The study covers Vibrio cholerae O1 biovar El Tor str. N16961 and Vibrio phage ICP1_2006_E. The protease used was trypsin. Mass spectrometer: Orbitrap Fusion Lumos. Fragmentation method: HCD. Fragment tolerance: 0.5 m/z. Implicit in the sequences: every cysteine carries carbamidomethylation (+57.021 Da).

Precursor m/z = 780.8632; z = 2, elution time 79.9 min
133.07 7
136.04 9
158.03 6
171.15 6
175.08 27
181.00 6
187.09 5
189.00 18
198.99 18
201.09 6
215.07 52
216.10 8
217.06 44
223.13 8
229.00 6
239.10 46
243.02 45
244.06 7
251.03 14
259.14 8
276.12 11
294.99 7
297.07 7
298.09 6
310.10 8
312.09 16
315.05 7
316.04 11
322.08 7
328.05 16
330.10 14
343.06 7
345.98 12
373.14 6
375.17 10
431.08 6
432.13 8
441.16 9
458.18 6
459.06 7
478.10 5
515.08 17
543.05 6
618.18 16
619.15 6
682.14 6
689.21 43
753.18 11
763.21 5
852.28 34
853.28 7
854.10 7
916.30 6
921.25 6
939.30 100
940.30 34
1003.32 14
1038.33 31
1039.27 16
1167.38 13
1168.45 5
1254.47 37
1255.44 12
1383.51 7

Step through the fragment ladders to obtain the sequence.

The precursor, m/z 780.8632 with charge state 2+, has neutral mass 1559.712 Da.

y series, C-terminal end first, starting from the mass of water plus a proton (19.018):
y1 175.08: +156.06 = R
y2 276.12: +101.04 = T
y3 375.17: +99.05 = V
y5 682.14: +306.97 = a gap that could be C(+57.02) + F, or C(+57.02) + M(+15.99)
y6 753.18: +71.04 = A
y7 916.30: +163.12 = Y
y8 1003.32: +87.02 = S
What remains between the final y ion and the whole peptide (MH+)? 557.40 = a gap of unknown composition

For the b series, read from the N-terminus and start from a proton (1.007):
b2 243.02: +242.01 = a gap that could be E + L/I, or K/Q + N
b3 330.10: +87.08 = S
b4 459.06: +128.96 = E

Across the two ladders, b 459.06 to the complement of y 1003.32: 99.35 = V

These singly charged ions give only part of the sequence: [242.01]SEVSYA[306.97]VTR.

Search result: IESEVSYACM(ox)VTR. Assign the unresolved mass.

IE accounts for the 242.01 gap (calc. 242.127).
C(cam)M(ox) accounts for the 306.97 gap (calc. 307.066).
The whole peptide comes to 1559.696 Da, against 1559.712 measured.

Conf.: firm
Peak assignments: {"a2": 215.07, "b2": 243.02, "y1": 175.08, "b3-H2O": 312.09, "y8": 1003.32, "b3": 330.10, "y2": 276.12, "y6": 753.18, "y3": 375.17, "imm(Y)": 136.04, "b4-H2O": 441.16, "y2-NH3": 259.14, "b4": 459.06, "y5": 682.14, "y7": 916.30, "y1-NH3": 158.03, "a4": 431.08}